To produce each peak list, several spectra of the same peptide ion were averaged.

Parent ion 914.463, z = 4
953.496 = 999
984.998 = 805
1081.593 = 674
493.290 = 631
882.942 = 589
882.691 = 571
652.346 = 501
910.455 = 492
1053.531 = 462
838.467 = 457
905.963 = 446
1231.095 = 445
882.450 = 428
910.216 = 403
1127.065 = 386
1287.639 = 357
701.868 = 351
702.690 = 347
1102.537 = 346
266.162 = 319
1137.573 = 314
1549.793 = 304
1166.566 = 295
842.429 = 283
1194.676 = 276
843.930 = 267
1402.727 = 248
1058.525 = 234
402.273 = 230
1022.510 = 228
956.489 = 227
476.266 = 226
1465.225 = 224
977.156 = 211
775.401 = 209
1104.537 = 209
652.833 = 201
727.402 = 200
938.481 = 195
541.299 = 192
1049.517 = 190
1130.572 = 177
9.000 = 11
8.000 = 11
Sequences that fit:
* KHNLPHN[Deamidated]SLNFVFHGGSGSTAQEIKDSVSYGVVK, probability 0.65
* KHNLPHNSLN[Deamidated]FVFHGGSGSTAQEIKDSVSYGVVK, probability 0.30
From protein: Fructose-bisphosphate aldolase class 2 (fbaA, P0AB71)
What each peak is under the best match: 266.162 -> b2, 402.273 -> y4, 476.266 -> b4-NH3, 493.290 -> b4, 541.299 -> y10++, 701.868 -> b12++, 702.690 -> y21+++, 727.402 -> b6, 775.401 -> b13++, 838.467 -> y8, 842.429 -> b7, 843.930 -> b14++, 882.450 -> y33++++, 882.691 -> y33++++ isotope, 882.942 -> y33++++ 2nd isotope, 910.216 -> parent-NH3++++, 910.455 -> parent-NH3++++ isotope, 938.481 -> y27+++, 953.496 -> y9, 956.489 -> y19++, 984.998 -> y20++, 1022.510 -> y29+++, 1053.531 -> y21++, 1081.593 -> y10, 1102.537 -> b21++, 1127.065 -> y22++, 1130.572 -> y32+++, 1166.566 -> b22++, 1194.676 -> y11, 1231.095 -> b23++, 1287.639 -> b24++, 1402.727 -> b12, 1549.793 -> b13

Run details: In terms of species, the sample is from Escherichia coli. Note that fragmentation was by HCD.